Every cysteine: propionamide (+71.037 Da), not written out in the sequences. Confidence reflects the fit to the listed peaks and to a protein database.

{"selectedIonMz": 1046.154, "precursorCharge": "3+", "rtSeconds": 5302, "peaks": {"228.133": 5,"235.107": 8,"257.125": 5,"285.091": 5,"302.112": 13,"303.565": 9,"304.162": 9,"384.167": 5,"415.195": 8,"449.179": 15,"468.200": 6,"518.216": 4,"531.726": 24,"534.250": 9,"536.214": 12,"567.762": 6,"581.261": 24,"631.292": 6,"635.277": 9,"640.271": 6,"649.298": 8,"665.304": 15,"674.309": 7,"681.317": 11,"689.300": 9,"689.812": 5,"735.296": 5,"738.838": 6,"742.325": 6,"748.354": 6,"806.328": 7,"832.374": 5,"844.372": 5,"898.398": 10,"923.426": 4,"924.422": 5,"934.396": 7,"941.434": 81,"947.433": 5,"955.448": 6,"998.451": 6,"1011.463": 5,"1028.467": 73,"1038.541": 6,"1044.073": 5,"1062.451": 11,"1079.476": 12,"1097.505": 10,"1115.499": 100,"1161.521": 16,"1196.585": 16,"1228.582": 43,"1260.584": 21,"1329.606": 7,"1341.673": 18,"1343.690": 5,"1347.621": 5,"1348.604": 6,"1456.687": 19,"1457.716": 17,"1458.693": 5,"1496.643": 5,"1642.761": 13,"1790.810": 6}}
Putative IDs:
#1 M(ox)HVGM(ox)FAQQVVSFWDLLSSPYFTEER (confident, 99%)
Elemental formula: C143H206N34O42S2; Theoretical neutral mass: 3135.4470 Da; Matched intensity: 80%; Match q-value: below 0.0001; Protein's organism: Bos taurus; Measured neutral mass: 3135.440 Da; Residues whose order the peaks leave open: M1-V3, G4-F6, T23-E24, E25-R26
Explained peaks: 304.16: y2, 534.25: y4, 681.32: y5, 844.37: y6, 941.43: y7, 1028.47: y8, 1115.50: y9, 1228.58: y10, 1341.67: y11, 1456.69: y12, 1642.76: y13, 384.17: b3, 735.30: b6, 806.33: b7, 934.40: b8, 1062.45: b9, 531.73: b9(2+), 1161.52: b10, 581.26: b10(2+), 1260.58: b11, 1347.62: b12, 674.31: b12(2+), 898.40: b15(2+), 415.20: y3-H2O, 923.43: y7-H2O, 924.42: y7-NH3, 1097.51: y9-H2O, 998.45: b9-CH4SO, 1196.59: b11-CH4SO, 1329.61: b12-H2O, 665.30: b12-H2O(2+), 738.84: b13-H2O(2+), 832.37: b14-NH3(2+), 228.13: int. QV, 235.11: int. SF, 257.13: int. QQ, 302.11: int. WD, 449.18: int. FWD, 536.21: int. SFWD

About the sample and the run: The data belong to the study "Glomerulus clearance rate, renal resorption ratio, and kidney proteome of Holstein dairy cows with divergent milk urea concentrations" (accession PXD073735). Sample source (organism): Bos taurus. The sample: strain: German Holstein; material: kidney cortex and medulla; medium: total mixed ration, 15% crude protein. The enzyme used for digestion was trypsin. Acquired on Q Exactive HF.